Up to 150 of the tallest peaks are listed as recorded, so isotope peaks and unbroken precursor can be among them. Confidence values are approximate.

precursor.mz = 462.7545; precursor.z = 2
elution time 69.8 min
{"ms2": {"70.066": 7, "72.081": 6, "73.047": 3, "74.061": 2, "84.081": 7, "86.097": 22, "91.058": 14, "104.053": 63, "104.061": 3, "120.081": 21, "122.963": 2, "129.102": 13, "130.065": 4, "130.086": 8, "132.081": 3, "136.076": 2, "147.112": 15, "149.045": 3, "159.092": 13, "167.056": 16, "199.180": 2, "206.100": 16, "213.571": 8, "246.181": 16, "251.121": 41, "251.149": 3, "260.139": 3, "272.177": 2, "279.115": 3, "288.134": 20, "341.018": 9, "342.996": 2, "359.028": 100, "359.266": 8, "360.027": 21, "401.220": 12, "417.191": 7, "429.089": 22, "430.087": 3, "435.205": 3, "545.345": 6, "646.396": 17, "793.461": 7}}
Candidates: {"MFTWLVK": "50%", "MFTWIVK": "50%"}
Peaks accounted for, taking the likeliest candidate: 147.112 y1; 246.181 y2; 359.266 y3; 545.345 y4; 646.396 y5; 793.461 y6; 279.115 b2; 129.102 y1-H2O; 130.086 y1-NH3; 251.121 a2; 260.139 internal TW-CO; 288.134 internal TW; 401.220 internal TWL; 417.191 internal FTW-H2O; 435.205 internal FTW; 72.081 V immonium; 74.061 T immonium; 84.081 K-NH3 immonium; 86.097 L/I immonium; 104.053 M immonium; 120.081 F immonium; 159.092 W immonium

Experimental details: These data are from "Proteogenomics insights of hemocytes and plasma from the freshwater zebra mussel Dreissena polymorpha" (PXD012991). The sample was taken from Dreissena polymorpha. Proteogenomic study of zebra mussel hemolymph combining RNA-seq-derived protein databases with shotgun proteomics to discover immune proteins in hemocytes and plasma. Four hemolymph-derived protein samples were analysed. For digestion, trypsin was used. These spectra were measured on Q Exactive.